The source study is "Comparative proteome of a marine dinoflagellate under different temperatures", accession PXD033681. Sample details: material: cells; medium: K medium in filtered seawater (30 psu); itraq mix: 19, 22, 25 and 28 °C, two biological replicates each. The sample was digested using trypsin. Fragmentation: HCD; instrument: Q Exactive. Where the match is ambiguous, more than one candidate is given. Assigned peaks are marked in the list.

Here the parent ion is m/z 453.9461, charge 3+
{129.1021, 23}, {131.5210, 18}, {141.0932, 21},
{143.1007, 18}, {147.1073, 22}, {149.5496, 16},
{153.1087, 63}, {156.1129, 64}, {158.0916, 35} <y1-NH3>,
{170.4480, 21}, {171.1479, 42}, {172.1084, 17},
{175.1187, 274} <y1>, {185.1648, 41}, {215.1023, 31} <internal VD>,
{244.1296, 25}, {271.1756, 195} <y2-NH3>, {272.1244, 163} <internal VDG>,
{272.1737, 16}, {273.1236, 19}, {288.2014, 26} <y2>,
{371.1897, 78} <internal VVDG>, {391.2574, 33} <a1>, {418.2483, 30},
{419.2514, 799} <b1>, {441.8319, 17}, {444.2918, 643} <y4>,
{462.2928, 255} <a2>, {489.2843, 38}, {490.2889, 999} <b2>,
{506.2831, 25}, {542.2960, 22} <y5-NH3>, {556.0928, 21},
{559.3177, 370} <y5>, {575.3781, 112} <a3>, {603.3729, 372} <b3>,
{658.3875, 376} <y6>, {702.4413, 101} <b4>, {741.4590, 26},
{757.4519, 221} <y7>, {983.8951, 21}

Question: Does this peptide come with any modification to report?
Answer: Yes. The peptide carries the following: an iTRAQ 8-plex tag on the N-terminus.

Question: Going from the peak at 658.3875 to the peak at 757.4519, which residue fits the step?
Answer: The gap comes to 99.0644. The residue that fits is valine (V), residue mass 99.0684.

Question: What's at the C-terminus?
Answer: Arginine, written R.

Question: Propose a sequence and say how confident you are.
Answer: (itraq8)-NALVVDGVIR
How sure: very strong

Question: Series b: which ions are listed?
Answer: b1, b2, b3 and b4.

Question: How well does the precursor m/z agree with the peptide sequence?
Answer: Calculated m/z 453.9469 implies an error of -1.7 ppm.